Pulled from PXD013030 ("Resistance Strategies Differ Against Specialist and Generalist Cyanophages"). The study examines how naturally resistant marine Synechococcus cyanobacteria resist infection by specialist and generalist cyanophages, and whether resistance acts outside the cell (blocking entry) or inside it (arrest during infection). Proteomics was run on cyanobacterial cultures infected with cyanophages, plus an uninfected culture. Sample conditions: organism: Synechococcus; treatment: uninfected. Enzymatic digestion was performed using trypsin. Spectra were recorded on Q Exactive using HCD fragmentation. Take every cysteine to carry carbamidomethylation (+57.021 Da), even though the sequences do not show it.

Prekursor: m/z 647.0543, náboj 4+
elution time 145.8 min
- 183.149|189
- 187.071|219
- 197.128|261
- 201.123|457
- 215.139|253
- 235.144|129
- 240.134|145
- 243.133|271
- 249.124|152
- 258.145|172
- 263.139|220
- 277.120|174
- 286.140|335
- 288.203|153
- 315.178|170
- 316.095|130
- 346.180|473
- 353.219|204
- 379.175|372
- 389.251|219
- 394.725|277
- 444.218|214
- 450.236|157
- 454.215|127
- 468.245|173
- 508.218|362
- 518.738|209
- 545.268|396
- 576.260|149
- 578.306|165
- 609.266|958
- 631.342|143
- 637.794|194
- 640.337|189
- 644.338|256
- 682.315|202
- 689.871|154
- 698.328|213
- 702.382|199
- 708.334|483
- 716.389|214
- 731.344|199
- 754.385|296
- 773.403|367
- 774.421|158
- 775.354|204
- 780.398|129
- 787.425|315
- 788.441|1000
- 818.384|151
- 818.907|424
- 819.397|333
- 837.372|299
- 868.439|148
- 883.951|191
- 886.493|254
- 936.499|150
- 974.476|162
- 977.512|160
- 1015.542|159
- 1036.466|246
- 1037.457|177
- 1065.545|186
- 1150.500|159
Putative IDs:
* EGVISLEEGKSM(ox)ETELEVTEGM(ox)R | 90%
Molecular formula: C105H177N27O44S2
Calculated monoisotopic mass: 2584.1884 Da
Precursor error: -0.1 ppm
Explained intensity: 28%
Bonds covered: 7 of 22
Matched peaks: b(2) = 187.071, a(3) = 258.145, b(3) = 286.140, y(3)-CH4SO = 315.178, y(3) = 379.175, y(4)-CH4SO = 444.218, b(5)-H2O = 468.245, y(4) = 508.218, y(5)-CH4SO = 545.268, y(5) = 609.266, y(6)-CH4SO = 644.338, y(6) = 708.334, y(7) = 837.372